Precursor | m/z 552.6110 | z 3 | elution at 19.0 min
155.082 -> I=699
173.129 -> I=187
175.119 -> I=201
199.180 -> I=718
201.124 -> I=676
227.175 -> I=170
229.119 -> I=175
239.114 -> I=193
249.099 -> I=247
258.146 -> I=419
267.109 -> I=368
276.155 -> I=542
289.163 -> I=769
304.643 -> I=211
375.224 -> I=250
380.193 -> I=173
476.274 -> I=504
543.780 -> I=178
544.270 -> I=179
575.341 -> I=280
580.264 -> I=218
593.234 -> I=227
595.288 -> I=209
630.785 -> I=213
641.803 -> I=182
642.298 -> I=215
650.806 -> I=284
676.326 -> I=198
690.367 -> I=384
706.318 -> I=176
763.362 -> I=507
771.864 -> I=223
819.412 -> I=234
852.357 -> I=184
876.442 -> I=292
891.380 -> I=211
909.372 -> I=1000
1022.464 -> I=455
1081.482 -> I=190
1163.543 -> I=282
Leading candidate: ILEHTNEEDVTVEK
Conf.: 99%
Molecular formula: C70H114N18O28; Monoisotopic mass: 1654.8050 Da; Explained intensity: 58%; Backbone bonds with an ion: 10 of 13; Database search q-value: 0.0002; Neutral mass: 1654.811 Da; Residues the ladder does not order: T5-E7, E13-K14
Annotation: y2 = 276.155, y3 = 375.224, y4 = 476.274, y5 = 575.341, y6 = 690.367, y7 = 819.412, y10 = 1163.543, y11++ = 650.806, y13++ = 771.864, b2 = 227.175, b9 = 1081.482, y2-H2O = 258.146, y11-H2O++ = 641.803, y11-NH3++ = 642.298, y12-H2O++ = 706.318, y13-NH3++ = 763.362, a2 = 199.180, int. VT-CO = 173.129, int. VT = 201.124, int. VE = 229.119, int. HT = 239.114, int. EH-H2O = 249.099, int. EH = 267.109, int. LEH = 380.193

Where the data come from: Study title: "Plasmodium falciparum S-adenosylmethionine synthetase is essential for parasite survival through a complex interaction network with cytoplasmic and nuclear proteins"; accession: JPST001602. Conditions of this sample: organism: Plasmodium falciparum; strain: NF54; extract: streptavidin pull-down of biotinylated proteins; method: nanoLC-MS/MS Orbitrap Exploris 480 DDA positive mode. The digestion used trypsin. Fragmentation type: HCD.